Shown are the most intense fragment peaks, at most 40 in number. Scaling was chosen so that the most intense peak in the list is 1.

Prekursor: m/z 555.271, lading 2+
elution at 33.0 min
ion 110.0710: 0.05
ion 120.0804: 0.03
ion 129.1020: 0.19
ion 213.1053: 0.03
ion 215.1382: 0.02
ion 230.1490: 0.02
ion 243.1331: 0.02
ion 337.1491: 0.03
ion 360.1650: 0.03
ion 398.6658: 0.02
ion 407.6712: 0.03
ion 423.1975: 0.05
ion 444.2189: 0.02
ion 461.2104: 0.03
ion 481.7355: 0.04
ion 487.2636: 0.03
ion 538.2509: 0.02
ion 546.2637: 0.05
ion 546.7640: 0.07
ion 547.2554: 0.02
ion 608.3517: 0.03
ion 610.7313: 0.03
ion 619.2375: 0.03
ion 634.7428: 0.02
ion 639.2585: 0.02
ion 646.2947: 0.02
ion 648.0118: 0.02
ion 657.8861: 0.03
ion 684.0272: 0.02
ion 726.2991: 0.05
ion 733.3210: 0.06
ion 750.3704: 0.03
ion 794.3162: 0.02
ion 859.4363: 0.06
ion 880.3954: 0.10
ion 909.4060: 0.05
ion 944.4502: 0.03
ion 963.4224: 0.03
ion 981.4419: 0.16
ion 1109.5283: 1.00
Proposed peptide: KTFSGQTHGF
How sure: 99%
Runners-up: -
Theoretical neutral mass: 1108.5302 Da | Intensity explained: 66% | Cleavages seen: 8 of 9 | Precursor neutral mass: 1108.527 Da
Peaks accounted for:
immonium H 110.07
immonium F 120.08
b(2) 230.15
y(3) 360.17
b(8)²⁺ 444.22
y(4) 461.21
precursor-H2O²⁺ 546.26
precursor-NH3²⁺ 546.76
y(6) 646.29
y(7) 733.32
b(7) 750.37
y(8) 880.40
b(9) 944.45
y(9)-H2O 963.42
y(9) 981.44
precursor 1109.53

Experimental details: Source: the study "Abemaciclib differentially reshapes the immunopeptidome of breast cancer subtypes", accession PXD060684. The sample was prepared from Homo sapiens. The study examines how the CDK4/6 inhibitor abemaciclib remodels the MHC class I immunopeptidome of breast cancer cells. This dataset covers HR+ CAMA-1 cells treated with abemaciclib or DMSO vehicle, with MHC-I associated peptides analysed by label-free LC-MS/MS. Sample details: strain: CAMA-1; material: cell line; health: breast adenocarcinoma (HR+); treatment: abemaciclib. Protease treatment was omitted before the peptides were measured. Which instrument? LTQ FT.